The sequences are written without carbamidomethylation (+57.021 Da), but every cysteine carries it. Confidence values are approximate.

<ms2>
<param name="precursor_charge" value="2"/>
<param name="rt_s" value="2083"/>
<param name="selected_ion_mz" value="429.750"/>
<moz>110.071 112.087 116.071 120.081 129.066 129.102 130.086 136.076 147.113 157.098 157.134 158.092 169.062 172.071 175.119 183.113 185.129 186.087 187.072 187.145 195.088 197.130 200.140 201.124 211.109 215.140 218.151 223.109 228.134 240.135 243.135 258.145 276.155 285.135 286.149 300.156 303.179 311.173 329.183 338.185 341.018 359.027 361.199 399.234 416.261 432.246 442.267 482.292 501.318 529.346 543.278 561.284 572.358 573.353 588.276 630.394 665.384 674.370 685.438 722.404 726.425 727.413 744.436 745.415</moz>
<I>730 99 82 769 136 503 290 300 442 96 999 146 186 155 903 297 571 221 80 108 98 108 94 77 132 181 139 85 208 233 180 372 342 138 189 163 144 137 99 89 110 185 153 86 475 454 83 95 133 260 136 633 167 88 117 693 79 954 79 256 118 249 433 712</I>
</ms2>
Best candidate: LALEGVEK (99%)
Formula: C38H67N9O13
Calculated mass: 857.4858 Da
Intensity explained: 38%
Bonds covered: 6 of 7
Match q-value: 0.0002
Source protein: Microtubule-associated protein RP/EB family member 2 (MAPRE2, G1SKE0)
Organism: Oryctolagus cuniculus
Observed mass: 857.485 Da
Residues whose order the peaks leave open: G5-V6
Fragment annotation: 129.102: y1-H2O+; 130.086: y1-NH3+; 147.113: y1+; 157.134: a2+; 185.129: b2+; 258.145: y2-H2O+; 276.155: y2+; 300.156: internal LEG; 432.246: y4+; 543.278: y5-H2O+; 561.284: y5+; 674.370: y6+; 745.415: y7+
Further peaks fit a co-eluting peptide: LNTLLQR/2 at m/z 429.26, with 175.119: y1+; 228.134: b2+; 303.179: y2+; 329.183: b3+; 416.261: y3+; 442.267: b4+; 529.346: y4+; 630.394: y5+; 744.436: y6+

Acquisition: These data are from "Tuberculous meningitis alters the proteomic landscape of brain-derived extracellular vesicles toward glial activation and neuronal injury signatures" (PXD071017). The sample derives from Oryctolagus cuniculus. The sample: material: brain-derived extracellular vesicles. The protein sample was treated with trypsin for digestion. What were the spectra measured on? Orbitrap Exploris 240.